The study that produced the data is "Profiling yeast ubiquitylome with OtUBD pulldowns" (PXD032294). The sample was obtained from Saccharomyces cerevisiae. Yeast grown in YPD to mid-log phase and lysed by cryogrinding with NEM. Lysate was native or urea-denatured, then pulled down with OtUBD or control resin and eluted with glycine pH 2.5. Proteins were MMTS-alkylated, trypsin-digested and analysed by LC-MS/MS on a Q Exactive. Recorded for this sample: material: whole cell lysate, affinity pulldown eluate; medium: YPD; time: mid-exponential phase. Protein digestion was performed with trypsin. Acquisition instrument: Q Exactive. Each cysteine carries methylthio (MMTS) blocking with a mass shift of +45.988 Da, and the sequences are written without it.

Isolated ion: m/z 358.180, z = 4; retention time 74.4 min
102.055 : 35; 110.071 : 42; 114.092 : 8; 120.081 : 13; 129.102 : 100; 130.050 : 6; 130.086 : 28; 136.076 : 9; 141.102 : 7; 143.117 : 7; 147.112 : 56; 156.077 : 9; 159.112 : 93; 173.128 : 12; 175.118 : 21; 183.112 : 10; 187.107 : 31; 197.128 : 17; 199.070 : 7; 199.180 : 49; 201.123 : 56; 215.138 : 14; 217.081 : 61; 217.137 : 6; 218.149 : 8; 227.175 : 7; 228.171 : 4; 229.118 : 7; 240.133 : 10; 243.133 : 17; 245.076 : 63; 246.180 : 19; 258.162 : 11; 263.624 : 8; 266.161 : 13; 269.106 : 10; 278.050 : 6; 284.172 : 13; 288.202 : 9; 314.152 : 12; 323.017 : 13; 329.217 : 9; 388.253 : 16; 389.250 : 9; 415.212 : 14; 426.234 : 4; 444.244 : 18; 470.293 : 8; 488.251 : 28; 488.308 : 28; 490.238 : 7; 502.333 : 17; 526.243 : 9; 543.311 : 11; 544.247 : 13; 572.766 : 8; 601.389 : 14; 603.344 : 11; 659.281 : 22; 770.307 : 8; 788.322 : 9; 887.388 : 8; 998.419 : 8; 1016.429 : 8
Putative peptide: VSVKEVEDEMHK
Estimated confidence: 99%
Mods: none
Molecular formula: C60H100N16O22S
Calculated mass: 1428.6919 Da
Bonds covered: 10 of 11
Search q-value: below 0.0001
Stretches of unproven order: V1-S2
Peak assignments:
  147.112 y1
  284.172 y2
  415.212 y3
  544.247 y4
  659.281 y5
  788.322 y6
  887.388 y7
  1016.429 y8
  572.766 y9++
  187.107 b2
  543.311 b5
  129.102 y1-H2O
  130.086 y1-NH3
  266.161 y2-H2O
  526.243 y4-H2O
  263.624 y4-H2O++
  770.307 y6-H2O
  998.419 y8-H2O
  159.112 a2
  444.244 int SVKE
  102.055 imm. E
  110.071 imm. H